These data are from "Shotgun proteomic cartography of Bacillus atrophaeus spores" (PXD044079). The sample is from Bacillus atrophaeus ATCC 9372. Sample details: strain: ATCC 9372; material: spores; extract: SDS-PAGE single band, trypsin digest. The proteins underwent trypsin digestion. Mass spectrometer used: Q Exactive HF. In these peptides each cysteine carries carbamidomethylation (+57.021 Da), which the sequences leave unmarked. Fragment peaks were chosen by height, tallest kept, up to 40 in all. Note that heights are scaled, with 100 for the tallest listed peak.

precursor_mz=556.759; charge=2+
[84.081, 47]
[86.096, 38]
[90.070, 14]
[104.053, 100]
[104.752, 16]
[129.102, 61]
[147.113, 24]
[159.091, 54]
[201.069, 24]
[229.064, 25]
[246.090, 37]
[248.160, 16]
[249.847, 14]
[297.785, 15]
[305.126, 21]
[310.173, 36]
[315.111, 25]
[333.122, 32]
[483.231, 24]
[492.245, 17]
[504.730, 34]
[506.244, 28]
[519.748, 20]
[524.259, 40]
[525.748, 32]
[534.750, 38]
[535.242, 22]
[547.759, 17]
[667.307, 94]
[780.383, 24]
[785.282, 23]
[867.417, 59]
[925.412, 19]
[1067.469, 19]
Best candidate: MNSISNSMTK (99%)
Modifications: none; Molecular formula: C43H77N13O17S2; Calculated mass: 1111.5002 Da; Taxon: Bacillus atrophaeus; Order not shown by the fragments: M1-N2, S5-M8
Peak annotations: 147.113 (y1), 248.160 (y2), 667.307 (y6), 780.383 (y7), 867.417 (y8), 246.090 (b2), 333.122 (b3), 129.102 (y1-H2O), 229.064 (b2-NH3), 315.111 (b3-H2O), 305.126 (a3), 84.081 (imm. K-NH3), 86.096 (imm. L/I), 104.053 (imm. M)